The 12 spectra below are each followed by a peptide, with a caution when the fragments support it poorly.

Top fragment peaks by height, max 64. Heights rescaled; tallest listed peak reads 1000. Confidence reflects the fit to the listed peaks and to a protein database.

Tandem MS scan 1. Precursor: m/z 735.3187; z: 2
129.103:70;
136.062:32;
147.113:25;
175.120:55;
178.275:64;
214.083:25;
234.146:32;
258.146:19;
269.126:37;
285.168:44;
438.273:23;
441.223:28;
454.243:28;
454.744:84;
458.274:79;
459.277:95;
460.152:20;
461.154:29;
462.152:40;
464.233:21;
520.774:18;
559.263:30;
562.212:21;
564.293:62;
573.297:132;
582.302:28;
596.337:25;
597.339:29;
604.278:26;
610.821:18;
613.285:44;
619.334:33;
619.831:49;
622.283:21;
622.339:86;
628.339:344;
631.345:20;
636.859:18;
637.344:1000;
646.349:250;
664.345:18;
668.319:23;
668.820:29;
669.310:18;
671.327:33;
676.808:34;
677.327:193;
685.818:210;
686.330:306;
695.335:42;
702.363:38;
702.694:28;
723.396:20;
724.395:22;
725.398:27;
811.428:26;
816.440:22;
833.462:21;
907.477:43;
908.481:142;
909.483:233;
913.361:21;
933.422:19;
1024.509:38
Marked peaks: no assignments
Putative peptide: no peptide assigned

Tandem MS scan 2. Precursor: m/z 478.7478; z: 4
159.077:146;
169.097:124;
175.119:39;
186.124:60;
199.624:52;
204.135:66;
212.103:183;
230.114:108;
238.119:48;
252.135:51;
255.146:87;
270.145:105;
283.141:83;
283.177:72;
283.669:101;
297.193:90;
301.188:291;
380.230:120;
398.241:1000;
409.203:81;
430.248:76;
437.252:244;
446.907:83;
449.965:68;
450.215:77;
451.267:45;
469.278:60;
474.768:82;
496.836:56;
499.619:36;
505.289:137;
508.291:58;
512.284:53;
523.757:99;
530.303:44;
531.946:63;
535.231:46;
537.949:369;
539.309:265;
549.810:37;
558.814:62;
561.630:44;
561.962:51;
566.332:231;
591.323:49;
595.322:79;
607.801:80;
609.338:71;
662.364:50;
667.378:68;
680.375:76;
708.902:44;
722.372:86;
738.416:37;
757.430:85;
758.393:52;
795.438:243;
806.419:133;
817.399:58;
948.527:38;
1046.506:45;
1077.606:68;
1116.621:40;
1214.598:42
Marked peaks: {"internal AS": 159.077, "internal AP": 169.097, "y2-H2O": 186.124, "y4++": 199.624, "y2": 204.135, "b3-H2O": 212.103, "b3": 230.114, "internal PPG": 252.135, "internal ATP": 270.145, "b4-H2O": 283.141, "y3-H2O": 283.177, "y6++": 283.669, "internal PAK": 297.193, "y3": 301.188, "y4-H2O": 380.230, "y4": 398.241, "y5": 469.278, "internal PGKGAT": 512.284, "y12-H2O++": 530.303, "internal PAKGT[+79.9663]": 535.231, "y12++": 539.309, "y18+++": 561.630, "y18+++ isotope": 561.962, "y6": 566.332, "y14-H3PO4++": 609.338, "y7": 667.378, "y8": 738.416, "y9": 795.438, "y12": 1077.606}
Putative peptide: AASAPAKGT[+79.9663]PGKGATPAPPGK
Confidence in the match: 0.99
Other candidates: nothing close

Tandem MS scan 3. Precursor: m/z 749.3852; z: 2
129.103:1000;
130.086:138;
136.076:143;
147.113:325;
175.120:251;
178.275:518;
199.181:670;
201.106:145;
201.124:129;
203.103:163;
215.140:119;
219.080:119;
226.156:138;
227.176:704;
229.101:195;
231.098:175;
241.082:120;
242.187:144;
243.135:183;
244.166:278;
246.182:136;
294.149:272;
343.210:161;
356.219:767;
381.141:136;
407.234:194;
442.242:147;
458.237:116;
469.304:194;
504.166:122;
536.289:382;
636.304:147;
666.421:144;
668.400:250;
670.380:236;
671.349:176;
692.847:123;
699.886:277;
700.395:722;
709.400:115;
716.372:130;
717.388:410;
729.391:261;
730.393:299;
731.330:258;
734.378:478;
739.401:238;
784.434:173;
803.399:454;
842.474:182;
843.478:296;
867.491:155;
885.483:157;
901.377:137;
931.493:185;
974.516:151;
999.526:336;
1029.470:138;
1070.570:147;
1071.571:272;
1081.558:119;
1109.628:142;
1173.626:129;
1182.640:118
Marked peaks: {"y1-H2O": 129.103, "y1-NH3": 130.086, "y1": 147.113, "a2": 199.181, "internal TE-CO": 203.103, "internal LE-CO": 215.140, "b2": 227.176, "internal TE": 231.098, "internal LK": 242.187, "internal LE": 243.135, "y2": 294.149, "b3": 356.219, "y3": 407.234, "b4": 469.304, "y10++": 636.304, "b6-H3PO4": 666.421, "y6-CH4SO": 670.380, "y11++": 692.847, "p-H3PO4++": 700.395, "y6-H2O": 716.372, "p-CH4SO++": 717.388, "y6": 734.378, "y7-H3PO4": 803.399, "y7": 901.377, "y8-H3PO4": 931.493, "y8": 1029.470, "y10-H3PO4": 1173.626}
Putative peptide: LLELKS[+79.9663]PTELM[+15.9949]K
Confidence in the match: 0.99
Other candidates: nothing close

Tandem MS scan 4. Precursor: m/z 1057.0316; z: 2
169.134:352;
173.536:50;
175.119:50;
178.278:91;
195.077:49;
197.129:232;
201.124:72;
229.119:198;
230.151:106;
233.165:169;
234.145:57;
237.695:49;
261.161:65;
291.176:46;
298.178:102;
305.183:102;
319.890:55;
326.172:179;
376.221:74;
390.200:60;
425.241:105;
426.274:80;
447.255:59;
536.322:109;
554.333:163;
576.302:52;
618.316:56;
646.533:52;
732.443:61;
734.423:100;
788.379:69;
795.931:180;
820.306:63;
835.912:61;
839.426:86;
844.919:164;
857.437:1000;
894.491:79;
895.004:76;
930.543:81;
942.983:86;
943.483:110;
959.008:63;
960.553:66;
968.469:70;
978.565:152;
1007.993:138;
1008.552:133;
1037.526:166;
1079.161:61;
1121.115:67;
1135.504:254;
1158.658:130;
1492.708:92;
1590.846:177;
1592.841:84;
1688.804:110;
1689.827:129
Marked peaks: {"internal PV-CO": 169.134, "internal PV": 197.129, "a2": 201.124, "b2": 229.119, "internal TK": 230.151, "y2": 234.145, "a3": 298.178, "y3": 305.183, "b3": 326.172, "y4": 376.221, "b4": 425.241, "internal PVTK": 426.274, "y5": 447.255, "internal PVTKQ": 554.333, "y6": 576.302, "y16-H3PO4++": 795.931, "y16-H2O++": 835.912, "y9-H2O": 839.426, "y16++": 844.919, "y9": 857.437, "y18++": 942.983, "y18++ isotope": 943.483, "b9-H2O": 960.553, "b9": 978.565, "y11-H3PO4": 1037.526, "y11": 1135.504, "b11-H3PO4": 1158.658, "y14": 1492.708, "y16-H3PO4": 1590.846}
Putative peptide: VEPVPVTKQPT[+79.9663]PPSEAAASK
Confidence in the match: 0.98
Other candidates: nothing close

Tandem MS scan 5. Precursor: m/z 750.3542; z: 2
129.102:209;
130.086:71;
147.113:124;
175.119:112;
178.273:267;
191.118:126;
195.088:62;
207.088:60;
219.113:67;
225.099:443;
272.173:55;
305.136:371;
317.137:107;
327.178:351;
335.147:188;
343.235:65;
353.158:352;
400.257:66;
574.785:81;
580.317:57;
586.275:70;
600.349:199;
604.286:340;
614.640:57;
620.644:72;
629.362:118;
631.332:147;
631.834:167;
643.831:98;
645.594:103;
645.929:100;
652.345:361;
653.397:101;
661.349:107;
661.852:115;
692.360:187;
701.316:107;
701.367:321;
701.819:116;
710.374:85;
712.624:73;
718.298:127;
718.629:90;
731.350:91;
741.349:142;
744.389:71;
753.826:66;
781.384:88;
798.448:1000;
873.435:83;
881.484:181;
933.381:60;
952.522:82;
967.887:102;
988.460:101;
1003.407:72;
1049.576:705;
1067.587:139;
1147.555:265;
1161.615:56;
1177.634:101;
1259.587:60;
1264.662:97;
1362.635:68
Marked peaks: {"y1": 175.119, "b2-H2O": 207.088, "b2": 225.099, "b3-H2O": 335.147, "b3": 353.158, "y5": 600.349, "b6-H3PO4": 604.286, "p-H2O++": 741.349, "y7": 798.448, "y8-H3PO4": 881.484, "y9-H3PO4": 952.522, "y10-H3PO4": 1049.576, "y10": 1147.555, "y11-H3PO4": 1177.634, "y12-H3PO4": 1264.662, "y12": 1362.635}
Putative peptide: HSQPAT[+79.9663]PTPLQSR
Confidence in the match: 0.98
Other candidates: nothing close

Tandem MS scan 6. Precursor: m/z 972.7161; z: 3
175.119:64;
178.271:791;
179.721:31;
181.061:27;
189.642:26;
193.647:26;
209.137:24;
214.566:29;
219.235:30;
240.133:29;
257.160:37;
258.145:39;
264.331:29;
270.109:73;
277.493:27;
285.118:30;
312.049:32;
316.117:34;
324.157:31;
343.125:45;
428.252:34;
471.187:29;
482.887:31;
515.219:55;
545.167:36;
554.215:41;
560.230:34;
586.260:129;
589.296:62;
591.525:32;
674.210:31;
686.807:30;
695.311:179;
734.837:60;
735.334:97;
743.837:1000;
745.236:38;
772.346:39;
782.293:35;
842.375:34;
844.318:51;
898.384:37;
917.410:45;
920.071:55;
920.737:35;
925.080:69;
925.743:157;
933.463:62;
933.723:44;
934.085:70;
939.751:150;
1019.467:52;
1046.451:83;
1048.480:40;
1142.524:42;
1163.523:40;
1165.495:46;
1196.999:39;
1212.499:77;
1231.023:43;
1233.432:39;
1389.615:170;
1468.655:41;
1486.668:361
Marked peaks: no assignments
Putative peptide: unassigned

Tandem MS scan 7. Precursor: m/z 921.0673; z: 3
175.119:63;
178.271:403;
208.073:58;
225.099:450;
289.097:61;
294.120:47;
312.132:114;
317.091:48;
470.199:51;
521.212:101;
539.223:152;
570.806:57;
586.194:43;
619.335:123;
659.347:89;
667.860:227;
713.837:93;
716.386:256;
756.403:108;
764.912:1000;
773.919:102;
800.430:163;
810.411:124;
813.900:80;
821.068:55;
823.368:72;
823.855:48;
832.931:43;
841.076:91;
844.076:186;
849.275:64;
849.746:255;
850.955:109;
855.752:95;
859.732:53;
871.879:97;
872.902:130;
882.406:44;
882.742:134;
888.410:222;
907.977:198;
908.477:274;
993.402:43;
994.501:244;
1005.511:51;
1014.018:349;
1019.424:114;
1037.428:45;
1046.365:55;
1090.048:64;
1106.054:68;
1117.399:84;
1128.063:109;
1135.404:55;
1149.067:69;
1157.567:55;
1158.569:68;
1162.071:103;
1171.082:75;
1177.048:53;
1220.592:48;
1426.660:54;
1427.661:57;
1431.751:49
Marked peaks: {"y1": 175.119, "b2": 225.099, "b3-H2O": 294.120, "b3": 312.132, "b5": 470.199, "b6-H3PO4": 539.223, "y10-H3PO4++": 570.806, "y11-H3PO4++": 619.335, "y12-H3PO4++": 667.860, "y13-H3PO4++": 716.386, "y14-H3PO4++": 764.912, "y15-H3PO4++": 800.430, "y14++": 813.900, "b8": 849.275, "y16-H3PO4++": 850.955, "p-H3PO4+++": 888.410, "y17-H3PO4++": 907.977, "y17-H3PO4++ isotope": 908.477, "y19-H3PO4++": 1014.018, "b11-H3PO4": 1037.428, "b10-H2O": 1046.365, "b11-H2O": 1117.399, "b11": 1135.404, "y13-H3PO4": 1431.751}
Putative peptide: SHSGTS[+79.9663]PDNTAPPPPPPRPQPS[+79.9663]HSR
Confidence in the match: 0.60
Other candidates: SHSGTS[+79.9663]PDNTAPPPPPPRPQPSHS[+79.9663]R (0.35)

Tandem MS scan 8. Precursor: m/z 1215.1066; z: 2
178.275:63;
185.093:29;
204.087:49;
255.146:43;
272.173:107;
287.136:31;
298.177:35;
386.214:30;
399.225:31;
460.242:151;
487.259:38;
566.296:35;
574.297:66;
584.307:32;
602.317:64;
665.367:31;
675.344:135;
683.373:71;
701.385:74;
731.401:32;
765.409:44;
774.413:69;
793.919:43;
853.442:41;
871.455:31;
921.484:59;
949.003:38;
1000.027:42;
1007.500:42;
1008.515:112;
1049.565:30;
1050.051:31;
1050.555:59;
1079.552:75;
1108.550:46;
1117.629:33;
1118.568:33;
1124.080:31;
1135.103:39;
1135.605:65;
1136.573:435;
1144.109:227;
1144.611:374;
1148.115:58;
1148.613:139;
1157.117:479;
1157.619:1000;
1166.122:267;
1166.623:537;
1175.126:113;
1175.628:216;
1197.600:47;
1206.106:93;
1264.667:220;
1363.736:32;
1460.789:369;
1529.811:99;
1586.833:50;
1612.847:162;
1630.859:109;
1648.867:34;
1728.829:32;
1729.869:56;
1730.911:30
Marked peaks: {"y2-NH3": 255.146, "y2": 272.173, "internal TGQ": 287.136, "b3-H2O": 298.177, "y3": 386.214, "b4-H2O": 399.225, "y4": 487.259, "y5": 574.297, "b6-H2O": 584.307, "b6": 602.317, "y6": 675.344, "b7-H2O": 683.373, "b7": 701.385, "y15-H3PO4++": 765.409, "y7": 774.413, "b9-H3PO4": 871.455, "y8": 921.484, "y9": 1008.515, "y10": 1079.552, "y11-H2O": 1118.568, "y11": 1136.573, "p-H3PO4++": 1166.122, "p-H3PO4++ isotope": 1166.623, "p-H2O++": 1206.106, "y12": 1264.667, "y13": 1363.736, "y14": 1460.789, "y15-H3PO4": 1529.811, "y16-H3PO4": 1630.859, "y16": 1728.829}
Putative peptide: LTTTGQVTS[+79.9663]PVKGASFVTSTNPR
Confidence in the match: 0.98
Other candidates: nothing close

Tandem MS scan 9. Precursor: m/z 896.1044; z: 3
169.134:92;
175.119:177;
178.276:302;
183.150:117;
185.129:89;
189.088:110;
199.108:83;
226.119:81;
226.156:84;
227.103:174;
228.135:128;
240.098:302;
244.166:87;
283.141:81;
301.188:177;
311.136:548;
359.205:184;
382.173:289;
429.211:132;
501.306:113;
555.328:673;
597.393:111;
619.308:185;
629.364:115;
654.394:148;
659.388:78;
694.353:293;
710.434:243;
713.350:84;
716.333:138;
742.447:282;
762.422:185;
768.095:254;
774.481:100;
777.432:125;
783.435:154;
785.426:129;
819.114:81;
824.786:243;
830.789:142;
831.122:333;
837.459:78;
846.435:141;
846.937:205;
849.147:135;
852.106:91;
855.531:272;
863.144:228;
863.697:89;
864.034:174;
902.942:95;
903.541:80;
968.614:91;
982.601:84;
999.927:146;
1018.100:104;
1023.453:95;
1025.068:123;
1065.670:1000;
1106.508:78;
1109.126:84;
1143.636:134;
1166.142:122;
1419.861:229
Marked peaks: {"b2": 189.088, "y2-H2O": 226.156, "y2": 244.166, "y3": 301.188, "y5": 501.306, "y6": 629.364, "y13++": 710.434, "y7": 742.447, "y14++": 774.481, "y8": 855.531, "y9": 968.614, "y18++": 1018.100, "y10": 1065.670, "y13": 1419.861}
Putative peptide: TSS[+79.9663]S[+79.9663]ETEEKKPEKPLILQSLGPK
Confidence in the match: 0.50
Other candidates: T[+79.9663]S[+79.9663]SSETEEKKPEKPLILQSLGPK (0.10); T[+79.9663]SS[+79.9663]SETEEKKPEKPLILQSLGPK (0.10); T[+79.9663]SSS[+79.9663]ETEEKKPEKPLILQSLGPK (0.10)

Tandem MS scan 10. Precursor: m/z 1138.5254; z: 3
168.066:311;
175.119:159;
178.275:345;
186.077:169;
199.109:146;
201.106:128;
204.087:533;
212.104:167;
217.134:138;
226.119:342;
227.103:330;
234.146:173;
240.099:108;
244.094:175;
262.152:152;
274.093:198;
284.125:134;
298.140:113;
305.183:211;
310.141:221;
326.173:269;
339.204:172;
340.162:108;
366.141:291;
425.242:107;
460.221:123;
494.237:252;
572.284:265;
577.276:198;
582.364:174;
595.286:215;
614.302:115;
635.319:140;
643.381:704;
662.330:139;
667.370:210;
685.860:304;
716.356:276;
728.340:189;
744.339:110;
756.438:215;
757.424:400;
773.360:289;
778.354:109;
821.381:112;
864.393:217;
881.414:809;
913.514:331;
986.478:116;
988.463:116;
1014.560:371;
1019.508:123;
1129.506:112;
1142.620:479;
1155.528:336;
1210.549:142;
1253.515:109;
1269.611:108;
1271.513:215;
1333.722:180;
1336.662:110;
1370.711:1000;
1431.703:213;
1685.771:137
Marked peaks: no assignments
Putative peptide: no confident match

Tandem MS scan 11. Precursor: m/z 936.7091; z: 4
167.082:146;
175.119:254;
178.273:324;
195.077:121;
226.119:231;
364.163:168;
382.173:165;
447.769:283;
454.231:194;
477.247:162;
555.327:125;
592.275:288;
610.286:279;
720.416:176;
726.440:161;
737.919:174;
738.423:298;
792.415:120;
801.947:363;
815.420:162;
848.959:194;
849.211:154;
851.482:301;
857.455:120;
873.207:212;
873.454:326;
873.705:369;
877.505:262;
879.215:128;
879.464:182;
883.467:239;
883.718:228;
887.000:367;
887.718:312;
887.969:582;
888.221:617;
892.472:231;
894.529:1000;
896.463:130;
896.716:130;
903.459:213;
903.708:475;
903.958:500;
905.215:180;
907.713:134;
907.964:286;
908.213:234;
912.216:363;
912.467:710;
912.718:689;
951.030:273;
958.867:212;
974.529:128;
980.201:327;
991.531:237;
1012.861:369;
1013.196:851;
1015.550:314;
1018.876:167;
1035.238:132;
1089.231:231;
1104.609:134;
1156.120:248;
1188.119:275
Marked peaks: no assignments
Putative peptide: no peptide assigned

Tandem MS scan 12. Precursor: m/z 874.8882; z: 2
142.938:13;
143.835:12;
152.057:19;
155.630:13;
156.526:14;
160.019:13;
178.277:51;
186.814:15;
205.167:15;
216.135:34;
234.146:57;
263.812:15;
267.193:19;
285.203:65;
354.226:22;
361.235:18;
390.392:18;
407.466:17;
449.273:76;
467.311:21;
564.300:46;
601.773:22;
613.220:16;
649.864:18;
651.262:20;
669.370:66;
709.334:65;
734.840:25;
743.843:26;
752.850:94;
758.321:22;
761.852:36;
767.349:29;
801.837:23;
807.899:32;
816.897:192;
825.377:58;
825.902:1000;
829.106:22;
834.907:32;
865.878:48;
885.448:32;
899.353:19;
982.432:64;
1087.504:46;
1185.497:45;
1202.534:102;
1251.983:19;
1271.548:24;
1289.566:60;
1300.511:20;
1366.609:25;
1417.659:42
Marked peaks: {"y2-H2O": 216.135, "y2": 234.146, "b2-H2O": 267.193, "b2": 285.203, "b3-H3PO4": 354.226, "y4": 449.273, "b4-H3PO4": 467.311, "y5": 564.300, "b11-H3PO4++": 601.773, "b6-H3PO4": 669.370, "b13-H3PO4++": 709.334, "b14-H3PO4++": 752.850, "b13++": 758.321, "b6": 767.349, "b14++": 801.837, "p-H3PO4++": 825.902, "p-H2O++": 865.878, "b8-H3PO4": 885.448, "y9": 982.432, "b10-H3PO4": 1087.504, "b11-H3PO4": 1202.534, "b12-H3PO4": 1289.566, "b11": 1300.511, "y13-H3PO4": 1366.609, "b13-H3PO4": 1417.659}
Putative peptide: RKS[+79.9663]LSDSESDDSKSK
Confidence in the match: 0.75
Other candidates: RKSLS[+79.9663]DSESDDSKSK (0.20)

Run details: Organisms in this study: Saccharomyces cerevisiae and Homo sapiens. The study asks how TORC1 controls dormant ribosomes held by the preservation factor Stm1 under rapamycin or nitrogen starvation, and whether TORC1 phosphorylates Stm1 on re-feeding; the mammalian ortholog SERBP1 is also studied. Tandem mass spectra were obtained on Orbitrap Fusion Lumos.